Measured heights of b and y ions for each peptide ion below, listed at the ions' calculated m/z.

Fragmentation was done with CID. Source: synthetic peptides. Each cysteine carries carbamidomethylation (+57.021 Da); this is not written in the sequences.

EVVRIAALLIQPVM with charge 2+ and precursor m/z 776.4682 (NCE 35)
1206.757 100 b_11
852.530 89 b_8
1078.698 81 b_10
700.406 68 y_6
346.180 54 y_3
965.614 42 b_9
701.943 38 b_13^2+
474.238 33 y_4
739.446 17 b_7
587.322 16 y_5
668.409 13 b_6
652.408 9 b_12^2+
813.490 9 y_7
603.882 7 b_11^2+
711.947 7 y_13^2+
539.853 6 b_10^2+
884.527 6 y_8
483.311 5 b_9^2+
612.878 5 y_11^2+
249.127 4 y_2
597.372 3 b_5
662.413 3 y_12^2+
955.565 1 y_9
1068.649 1 y_10

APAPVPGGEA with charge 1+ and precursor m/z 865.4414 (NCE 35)
430.193 100 y_5
626.314 52 y_7
436.255 33 b_5
776.394 29 b_9
697.352 16 y_8
647.351 6 b_8
794.404 5 y_9
337.187 3 b_4
590.330 3 b_7
529.262 2 y_6

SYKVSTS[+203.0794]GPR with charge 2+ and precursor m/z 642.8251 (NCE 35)
807.384 100 y_6
906.453 84 y_7
478.266 82 b_4
517.777 78 y_8^2+
379.198 23 b_3
329.193 13 y_3
565.298 12 b_5
619.305 12 y_4
720.352 12 y_5
1034.548 6 y_8
666.346 5 b_6
251.103 4 b_2
272.172 3 y_2
599.309 3 y_9^2+

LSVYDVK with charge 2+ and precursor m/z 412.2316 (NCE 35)
623.340 100 y_5
246.181 47 y_2
524.271 36 y_4
710.372 34 y_6
201.123 32 b_2
578.282 32 b_5
312.174 5 y_5^2+
361.208 4 y_3
147.113 2 y_1
300.192 2 b_3
463.255 1 b_4

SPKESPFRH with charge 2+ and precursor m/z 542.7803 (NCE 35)
450.738 100 y_7^2+
499.264 51 y_8^2+
465.246 45 b_8^2+
442.230 38 b_4
643.331 37 y_5
772.374 24 y_6
556.299 18 y_4
529.262 15 b_5
773.383 13 b_7
929.484 13 b_8
459.246 6 y_3
313.187 5 b_3
900.469 5 y_7
156.077 2 y_1
626.314 2 b_6
322.169 1 y_5^2+

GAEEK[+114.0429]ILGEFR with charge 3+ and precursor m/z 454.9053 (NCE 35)
508.251 100 y_4
428.232 45 b_7^2+
311.171 26 y_5^2+
621.336 23 y_5
742.373 22 b_6
371.690 12 b_6^2+
617.825 12 y_9^2+
322.187 11 y_2
553.304 7 y_8^2+
387.151 6 b_4
629.289 5 b_5
367.713 4 y_6^2+
254.629 3 y_4^2+
258.108 2 b_3
488.782 2 y_7^2+
521.264 2 b_9^2+
855.457 2 b_7

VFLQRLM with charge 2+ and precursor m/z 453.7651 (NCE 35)
660.386 100 y_5
247.144 42 b_2
547.302 29 y_4
757.472 13 b_6
330.697 12 y_5^2+
360.228 10 b_3
419.243 10 y_3
379.240 8 b_6^2+
807.455 6 y_6
404.231 5 y_6^2+
644.388 5 b_5
150.058 4 y_1
263.142 3 y_2
488.287 2 b_4
322.698 1 b_5^2+

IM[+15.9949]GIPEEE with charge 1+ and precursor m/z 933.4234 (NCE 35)
503.198 100 y_4
786.370 19 b_7
431.232 9 b_4
657.328 6 b_6
673.304 5 y_6
318.148 3 b_3
820.339 3 y_7
616.282 1 y_5

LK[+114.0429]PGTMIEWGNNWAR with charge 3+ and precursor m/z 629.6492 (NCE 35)
717.343 100 y_6
766.359 96 y_13^2+
452.215 65 y_7^2+
585.802 57 b_9^2+
356.229 53 b_2
903.422 53 y_7
492.763 44 b_8^2+
984.518 44 b_8
611.351 40 b_5
742.392 40 b_6
660.321 34 y_5
856.914 34 b_14^2+
573.278 32 y_9^2+
614.313 31 b_10^2+
453.282 30 b_3
728.356 27 b_12^2+
821.396 24 b_13^2+
432.235 22 y_3
671.335 21 b_11^2+
855.476 21 b_7
246.156 18 y_2
428.241 18 b_7^2+
516.736 17 y_8^2+
1032.465 17 y_8
546.278 15 y_4
371.699 7 b_6^2+
887.428 6 y_14^2+
359.175 4 y_6^2+
330.664 3 y_5^2+
216.621 2 y_3^2+
510.303 2 b_4
689.322 2 y_11^2+
227.145 1 b_3^2+
306.179 1 b_5^2+

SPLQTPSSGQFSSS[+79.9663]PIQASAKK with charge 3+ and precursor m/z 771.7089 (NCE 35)
893.922 100 y_17^2+
944.446 33 y_18^2+
845.396 23 y_16^2+
421.758 19 y_8^2+
842.509 19 y_8
1065.017 19 y_20^2+
745.457 17 y_7
426.235 16 b_4
527.282 15 b_5
665.824 13 y_12^2+
298.176 9 b_3
504.314 8 y_5
632.373 8 y_6
983.479 8 b_10
624.335 7 b_6
1009.508 7 y_9
729.853 5 y_13^2+
1008.475 5 y_19^2+
505.258 4 y_9^2+
592.290 4 y_11^2+
1183.572 4 y_11
346.245 3 y_3
433.277 3 y_4
711.367 3 b_7
758.364 3 y_14^2+
801.880 3 y_15^2+
855.421 3 b_9
1096.540 3 y_10
1130.548 3 b_11
275.208 2 y_2
373.232 2 y_7^2+
798.399 2 b_8
1084.007 2 b_21^2+
1113.544 2 y_21^2+
1217.580 2 b_12
548.774 1 y_10^2+

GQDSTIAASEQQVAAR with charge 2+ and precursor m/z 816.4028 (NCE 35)
1030.528 100 y_10
888.453 88 y_8
959.490 67 y_9
801.421 27 y_7
1315.612 27 b_13
672.379 22 y_6
744.352 22 b_8
1143.612 22 y_11
960.427 21 b_10
317.193 20 y_3
544.320 15 y_5
1386.650 15 b_14
673.315 13 b_7
1457.687 13 b_15
602.278 12 b_6
416.262 11 y_4
1088.485 10 b_11
1216.544 10 b_12
1244.659 7 y_12
246.156 5 y_2
831.384 4 b_9
301.114 3 b_3
489.194 3 b_5
1331.691 3 y_13
388.146 2 b_4
1446.718 2 y_14
723.863 1 y_14^2+

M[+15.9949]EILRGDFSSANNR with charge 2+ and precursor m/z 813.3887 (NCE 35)
795.374 100 y_7
675.350 82 y_12^2+
831.403 48 b_7
967.423 18 y_9
739.871 14 y_13^2+
474.242 9 y_4
648.306 7 y_6
659.354 7 b_5
561.274 6 y_5
390.169 5 b_3
910.401 5 y_8
1451.658 5 b_13
562.266 4 y_10^2+
716.376 4 b_6
978.471 4 b_8
1065.503 4 b_9
1152.535 4 b_10
403.205 3 y_3
1223.573 3 b_11
484.215 2 y_9^2+
533.255 2 b_9^2+
576.771 2 b_10^2+
612.290 2 b_11^2+
618.808 2 y_11^2+
1337.615 2 b_12
398.191 1 y_7^2+
503.253 1 b_4
669.311 1 b_12^2+